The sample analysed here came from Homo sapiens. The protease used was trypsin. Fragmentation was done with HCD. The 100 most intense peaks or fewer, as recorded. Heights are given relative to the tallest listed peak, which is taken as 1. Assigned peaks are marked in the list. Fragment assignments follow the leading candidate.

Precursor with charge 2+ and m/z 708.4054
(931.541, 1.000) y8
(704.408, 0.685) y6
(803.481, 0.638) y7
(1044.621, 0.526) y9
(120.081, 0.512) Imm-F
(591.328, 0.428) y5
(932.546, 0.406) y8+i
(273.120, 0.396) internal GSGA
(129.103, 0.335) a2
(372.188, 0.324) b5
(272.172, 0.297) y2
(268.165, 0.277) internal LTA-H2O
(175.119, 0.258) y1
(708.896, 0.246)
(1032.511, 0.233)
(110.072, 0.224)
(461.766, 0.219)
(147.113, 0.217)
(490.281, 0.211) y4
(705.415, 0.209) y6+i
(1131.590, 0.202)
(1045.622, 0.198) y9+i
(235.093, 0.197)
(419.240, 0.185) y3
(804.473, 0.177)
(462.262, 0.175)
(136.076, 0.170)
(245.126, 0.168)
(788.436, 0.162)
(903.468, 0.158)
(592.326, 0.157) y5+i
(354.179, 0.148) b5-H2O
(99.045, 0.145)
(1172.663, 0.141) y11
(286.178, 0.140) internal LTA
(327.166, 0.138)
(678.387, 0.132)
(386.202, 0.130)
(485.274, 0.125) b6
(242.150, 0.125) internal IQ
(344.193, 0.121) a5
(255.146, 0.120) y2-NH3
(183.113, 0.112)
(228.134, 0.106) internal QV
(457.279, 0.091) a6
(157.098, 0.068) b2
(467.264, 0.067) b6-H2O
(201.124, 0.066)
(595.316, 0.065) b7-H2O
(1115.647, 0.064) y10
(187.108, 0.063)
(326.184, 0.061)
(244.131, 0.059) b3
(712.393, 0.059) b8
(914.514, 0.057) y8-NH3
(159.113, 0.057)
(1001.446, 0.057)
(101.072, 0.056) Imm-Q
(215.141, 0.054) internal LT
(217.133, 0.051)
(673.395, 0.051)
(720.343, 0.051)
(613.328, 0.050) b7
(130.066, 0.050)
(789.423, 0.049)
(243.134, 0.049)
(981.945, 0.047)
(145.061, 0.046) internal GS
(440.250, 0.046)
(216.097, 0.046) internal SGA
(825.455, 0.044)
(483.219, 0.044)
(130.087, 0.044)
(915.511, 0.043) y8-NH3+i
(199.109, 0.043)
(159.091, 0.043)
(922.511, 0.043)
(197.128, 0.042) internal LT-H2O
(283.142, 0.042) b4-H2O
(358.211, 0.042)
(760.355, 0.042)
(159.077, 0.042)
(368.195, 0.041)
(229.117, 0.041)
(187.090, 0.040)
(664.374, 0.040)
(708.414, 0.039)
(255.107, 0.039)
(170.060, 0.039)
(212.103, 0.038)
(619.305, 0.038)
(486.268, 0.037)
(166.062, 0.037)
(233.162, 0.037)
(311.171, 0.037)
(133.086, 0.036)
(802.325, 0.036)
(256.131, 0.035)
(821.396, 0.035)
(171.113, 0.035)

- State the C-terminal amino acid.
  Arginine, R.

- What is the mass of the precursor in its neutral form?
  Take the m/z, subtract 1.00728, multiply what remains by 2, and you get 1414.796 Da.

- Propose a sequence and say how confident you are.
  VGSGAIQVLTAFPR (almost certain)

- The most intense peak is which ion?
  m/z 931.541 is due to y8, that is, the last 8 residues (QVLTAFPR), charge 1+.